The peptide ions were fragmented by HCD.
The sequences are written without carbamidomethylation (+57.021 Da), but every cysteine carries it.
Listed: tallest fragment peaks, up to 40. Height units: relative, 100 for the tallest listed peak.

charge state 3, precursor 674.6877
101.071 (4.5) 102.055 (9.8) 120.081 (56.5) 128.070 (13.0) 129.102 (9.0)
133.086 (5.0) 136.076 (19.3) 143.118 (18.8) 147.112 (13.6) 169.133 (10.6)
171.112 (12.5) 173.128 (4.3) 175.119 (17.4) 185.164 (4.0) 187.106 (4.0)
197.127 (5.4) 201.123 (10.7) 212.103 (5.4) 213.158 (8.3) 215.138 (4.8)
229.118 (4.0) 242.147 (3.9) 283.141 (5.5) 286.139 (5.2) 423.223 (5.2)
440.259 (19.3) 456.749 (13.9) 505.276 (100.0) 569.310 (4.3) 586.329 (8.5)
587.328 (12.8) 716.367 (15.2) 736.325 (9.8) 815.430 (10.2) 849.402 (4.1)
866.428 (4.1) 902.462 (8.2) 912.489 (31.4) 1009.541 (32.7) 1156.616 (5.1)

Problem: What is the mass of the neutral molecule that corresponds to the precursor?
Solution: 2021.041 Da = 3 × (m/z − 1.00728).

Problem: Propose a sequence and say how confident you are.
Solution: GIDANPNALFPPVEFPAPR
Match confidence: confident

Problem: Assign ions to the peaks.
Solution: immonium E 102.055, immonium F 120.081, a2 143.118, PV-28 internal 169.133, b2 171.112, y1 175.119, PV internal 197.127, ID-28 internal 201.123, NP internal 212.103, ID internal 229.118, ANP internal 283.141, b3 286.139, PPVE internal 423.223, y4 440.259, y8(2+) 456.749, y9(2+) 505.276, y5 587.328, y6 716.367, b8-17 736.325, y7 815.430, b9-17 849.402, b9 866.428, y8 912.489, y9 1009.541, y10 1156.616

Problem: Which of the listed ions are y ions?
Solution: y1, y4, y5, y6, y7, y8, y9 and y10.

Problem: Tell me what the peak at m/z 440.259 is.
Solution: The ion y4 accounts for m/z 440.259: the last 4 residues (PAPR), charge 1+.

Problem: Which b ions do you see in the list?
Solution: b2, b3 and b9.

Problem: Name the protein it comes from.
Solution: Fatty acid synthase (FASN, P49327), residues 807 to 825.